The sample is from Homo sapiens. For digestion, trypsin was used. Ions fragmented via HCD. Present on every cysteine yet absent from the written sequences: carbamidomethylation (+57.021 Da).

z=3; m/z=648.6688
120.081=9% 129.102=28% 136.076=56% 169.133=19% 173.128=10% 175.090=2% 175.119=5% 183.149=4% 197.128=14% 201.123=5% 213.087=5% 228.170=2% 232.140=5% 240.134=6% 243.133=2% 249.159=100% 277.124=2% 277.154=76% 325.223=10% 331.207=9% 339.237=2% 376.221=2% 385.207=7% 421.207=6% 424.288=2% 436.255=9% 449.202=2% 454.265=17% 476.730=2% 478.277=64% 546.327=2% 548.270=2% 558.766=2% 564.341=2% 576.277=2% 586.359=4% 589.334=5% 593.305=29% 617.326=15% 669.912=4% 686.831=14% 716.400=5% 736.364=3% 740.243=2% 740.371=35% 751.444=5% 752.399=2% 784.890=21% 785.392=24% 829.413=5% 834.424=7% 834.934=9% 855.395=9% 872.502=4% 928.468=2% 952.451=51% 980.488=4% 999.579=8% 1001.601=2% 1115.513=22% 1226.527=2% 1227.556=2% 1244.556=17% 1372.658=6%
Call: LYVPVKEYPDFN[Deamidated]FVGR
ID confidence: confident, 99%
Alternative assignments: none
Modified residues: deamidation on N12 | Mass error: +0.9 ppm | Matched intensity: 81% | Cleavages seen: 14 of 15 | Protein match: KH domain-containing RNA-binding protein QKI (QKI, Q96PU8) | Protein positions: 86-101 | Taxon: Homo sapiens | Precursor neutral mass: 1942.985 Da
Fragment assignments: imm F 120.081, imm Y 136.076, int VP-CO 169.133, y1 175.119, int VP 197.128, int PD 213.087, int VK 228.170, y2 232.140, a2 249.159, b2 277.154, int PVK 325.223, y3 331.207, b3 376.221, int KEY 421.207, int VPVK 424.288, int PVKE 454.265, y8++ 476.730, y4 478.277, y5-NH3 576.277, y5 593.305, int PVKEY 617.326, y11++ 686.831, y12++ 736.364, y6 740.371, y13++ 784.890, y13++ isotope 785.392, y14++ 834.424, y7 855.395, y8 952.451, y9 1115.513, y10 1244.556, y11 1372.658